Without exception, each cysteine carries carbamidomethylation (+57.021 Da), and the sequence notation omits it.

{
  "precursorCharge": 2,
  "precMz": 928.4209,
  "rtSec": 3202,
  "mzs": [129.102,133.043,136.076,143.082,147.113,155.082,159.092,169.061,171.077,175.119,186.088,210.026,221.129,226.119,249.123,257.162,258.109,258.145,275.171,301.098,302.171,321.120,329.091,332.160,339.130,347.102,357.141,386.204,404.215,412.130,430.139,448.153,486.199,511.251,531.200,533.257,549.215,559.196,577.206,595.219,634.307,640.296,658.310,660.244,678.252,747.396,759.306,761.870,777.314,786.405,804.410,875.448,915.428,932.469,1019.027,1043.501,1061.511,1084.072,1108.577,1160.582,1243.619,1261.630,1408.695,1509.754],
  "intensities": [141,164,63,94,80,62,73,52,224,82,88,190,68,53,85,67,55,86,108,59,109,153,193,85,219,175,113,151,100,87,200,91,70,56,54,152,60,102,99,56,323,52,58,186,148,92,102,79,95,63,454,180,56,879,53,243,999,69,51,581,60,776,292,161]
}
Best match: EGCTFTVEGAGLTEEQK
Probability correct: 0.99
Next best: -
Mods: only the fixed ones | Error: -1.8 ppm | Intensity explained: 73% | Protein match: Protein-glutamine gamma-glutamyltransferase 2 (TGM2, P21980) | Protein positions: 618-634 | Species: Homo sapiens | Order not shown by the fragments: E1-C3
Assignments:
y1 147.113
y2 275.171
y3 404.215
y4 533.257
y5 634.307
y6 747.396
y7 804.410
y8 875.448
y9 932.469
y10 1061.511
y11 1160.582
y12 1261.630
y13 1408.695
y14 1509.754
b3 347.102
b4 448.153
b5 595.219
y1-H2O 129.102
y2-H2O 257.162
y2-NH3 258.145
y3-H2O 386.204
y7-H2O 786.405
y10-H2O 1043.501
y12-H2O 1243.619
b2-H2O 169.061
b3-H2O 329.091
b4-H2O 430.139
b5-H2O 577.206
b6-H2O 678.252
GAG internal 186.088
TF-CO internal 221.129
TF internal 249.123
EQ internal 258.109
Imm-C(cam) 133.043

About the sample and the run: Source species: Homo sapiens. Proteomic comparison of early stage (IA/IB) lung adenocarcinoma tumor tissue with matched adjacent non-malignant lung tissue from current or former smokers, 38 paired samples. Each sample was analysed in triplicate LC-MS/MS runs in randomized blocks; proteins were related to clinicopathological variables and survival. The sample: material: lung tissue; clinical group: lung adenocarcinoma tumor; method: nanoLC-MS/MS, Q Exactive Plus, data-dependent, label-free. Fragmentation method: HCD.